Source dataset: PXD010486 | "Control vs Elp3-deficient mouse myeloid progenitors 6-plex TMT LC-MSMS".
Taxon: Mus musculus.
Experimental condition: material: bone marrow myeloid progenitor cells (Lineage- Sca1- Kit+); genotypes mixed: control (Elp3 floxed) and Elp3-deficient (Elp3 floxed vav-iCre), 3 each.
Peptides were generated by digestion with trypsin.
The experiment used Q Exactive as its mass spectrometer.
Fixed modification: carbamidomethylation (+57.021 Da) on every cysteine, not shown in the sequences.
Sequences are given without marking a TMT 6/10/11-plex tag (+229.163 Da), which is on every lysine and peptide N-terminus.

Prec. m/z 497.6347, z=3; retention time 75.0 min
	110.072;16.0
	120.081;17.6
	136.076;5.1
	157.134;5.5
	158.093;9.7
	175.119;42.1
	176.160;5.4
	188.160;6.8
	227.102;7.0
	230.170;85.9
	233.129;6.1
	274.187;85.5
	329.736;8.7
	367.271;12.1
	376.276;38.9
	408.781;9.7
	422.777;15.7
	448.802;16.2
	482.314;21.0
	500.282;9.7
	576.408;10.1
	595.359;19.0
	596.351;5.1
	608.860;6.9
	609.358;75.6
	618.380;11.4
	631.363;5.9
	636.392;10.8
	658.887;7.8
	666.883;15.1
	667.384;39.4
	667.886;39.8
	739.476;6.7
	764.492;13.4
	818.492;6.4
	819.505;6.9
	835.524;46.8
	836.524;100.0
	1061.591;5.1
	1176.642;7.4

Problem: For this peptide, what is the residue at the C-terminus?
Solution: R, that is, arginine.

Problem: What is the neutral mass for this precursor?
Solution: Result 1489.882 Da; calc: (m/z − 1.00728) × 3.

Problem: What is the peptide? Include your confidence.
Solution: AKWFPEVR, probability 0.98

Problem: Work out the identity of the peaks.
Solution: 230.170 is cleaved tag; 274.187 is y2; 609.358 is b6++; 175.119 is y1; 120.081 is Imm-F; 422.777 is b3++; 158.093 is y1-NH3; 500.282 is y4; 329.736 is b2++; 658.887 is b7++

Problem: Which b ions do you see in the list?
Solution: b2, b3, b6 and b7.